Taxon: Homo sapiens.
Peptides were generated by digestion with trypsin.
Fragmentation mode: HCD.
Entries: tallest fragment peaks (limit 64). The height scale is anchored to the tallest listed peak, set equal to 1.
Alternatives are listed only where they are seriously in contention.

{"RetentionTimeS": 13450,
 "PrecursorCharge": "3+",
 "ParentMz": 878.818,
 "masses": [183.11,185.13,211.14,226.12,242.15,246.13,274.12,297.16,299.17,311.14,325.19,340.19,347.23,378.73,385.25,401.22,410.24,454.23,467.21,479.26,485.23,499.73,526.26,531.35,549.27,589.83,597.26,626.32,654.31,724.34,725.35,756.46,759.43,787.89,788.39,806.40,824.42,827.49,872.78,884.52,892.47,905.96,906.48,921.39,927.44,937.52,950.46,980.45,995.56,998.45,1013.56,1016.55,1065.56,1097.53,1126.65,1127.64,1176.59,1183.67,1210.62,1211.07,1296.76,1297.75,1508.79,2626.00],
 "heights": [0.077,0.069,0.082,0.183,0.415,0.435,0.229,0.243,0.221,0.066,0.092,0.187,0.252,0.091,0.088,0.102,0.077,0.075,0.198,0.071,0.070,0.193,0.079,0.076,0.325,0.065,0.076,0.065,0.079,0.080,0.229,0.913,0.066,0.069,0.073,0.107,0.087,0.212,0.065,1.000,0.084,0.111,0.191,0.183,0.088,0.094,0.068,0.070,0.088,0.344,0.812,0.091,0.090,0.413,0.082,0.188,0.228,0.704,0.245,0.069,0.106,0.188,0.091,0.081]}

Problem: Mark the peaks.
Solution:
185.13	int AL
211.14	int LP
226.12	int PQ
242.15	int LQ
246.13	a2
274.12	b2
297.16	int APQ
299.17	int QAV
340.19	int PLE
347.23	y3
378.73	y7 2+
385.25	int ALSI
410.24	int PQAL
531.35	y5
654.31	int PLEEGQ
724.34	b6-H2O
756.46	y7
827.49	y8
884.52	y9
980.45	b9-H2O
995.56	y10-H2O
998.45	b9
1013.56	y10
1097.53	b10
1126.65	y11
1183.67	y12
1210.62	b11
1296.76	y13
1508.79	b14

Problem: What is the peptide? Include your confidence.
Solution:
* C[+57.0215]LPLEEGQAVLQLGIEGAPQALSIK (90%)

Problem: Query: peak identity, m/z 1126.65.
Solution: m/z 1126.65 is assigned as y11, that is, the last 11 residues (IEGAPQALSIK), charge 1+.

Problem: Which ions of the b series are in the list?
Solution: b2, b9, b10, b11 and b14.

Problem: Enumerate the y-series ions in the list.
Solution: y3, y5, y7, y8, y9, y10, y11, y12 and y13.